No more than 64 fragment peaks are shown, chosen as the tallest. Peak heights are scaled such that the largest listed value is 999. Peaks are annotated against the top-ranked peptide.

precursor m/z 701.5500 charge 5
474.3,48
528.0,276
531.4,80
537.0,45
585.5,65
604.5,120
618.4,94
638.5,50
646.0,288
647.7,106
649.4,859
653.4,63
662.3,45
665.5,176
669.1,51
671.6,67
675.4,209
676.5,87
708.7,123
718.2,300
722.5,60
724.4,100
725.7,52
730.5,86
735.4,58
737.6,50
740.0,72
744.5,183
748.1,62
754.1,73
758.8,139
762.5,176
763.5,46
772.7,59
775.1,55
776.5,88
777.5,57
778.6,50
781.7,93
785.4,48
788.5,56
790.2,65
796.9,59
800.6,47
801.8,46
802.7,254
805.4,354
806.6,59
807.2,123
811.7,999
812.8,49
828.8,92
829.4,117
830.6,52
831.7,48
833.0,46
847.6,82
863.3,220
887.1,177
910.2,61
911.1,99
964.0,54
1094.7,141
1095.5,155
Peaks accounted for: y(4) at 474.3 | y(5) +G at 531.4 | y(6) +S at 618.4 | y(7) +G at 675.4 | y(8) +T at 776.5 | y(9) +A at 847.6 | b(20)^2+ at 1094.7 | b(22)^3+ +PF at 811.7 | y(7) iso1 at 676.5 | y(8) iso1 at 777.5
Suggested sequence: DEPVEFLGKVETHNHPTAVSPFPGAATGSGGEIR, 0.90
Modifications: none
Elemental formula: C154H235N43O51
Theoretical neutral mass: 3502.7117 Da
Backbone bonds with an ion: 8 of 33
Protein match: Phosphoribosylformylglycinamidine synthase (ade3, O14228)
Organism: Schizosaccharomyces pombe
Order taken from the database: D1-S20, P21-F22, P23-A25, G31-R34

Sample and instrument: Species of origin: Schizosaccharomyces pombe OY26. Conditions of this sample: strain: oy26; material: whole cell lysate; extract: in-gel digest with AspN. The proteins underwent Asp-N digestion. Acquired on LTQ Orbitrap Elite with CID. Low-resolution MS/MS; allow 0.5 m/z on fragment masses.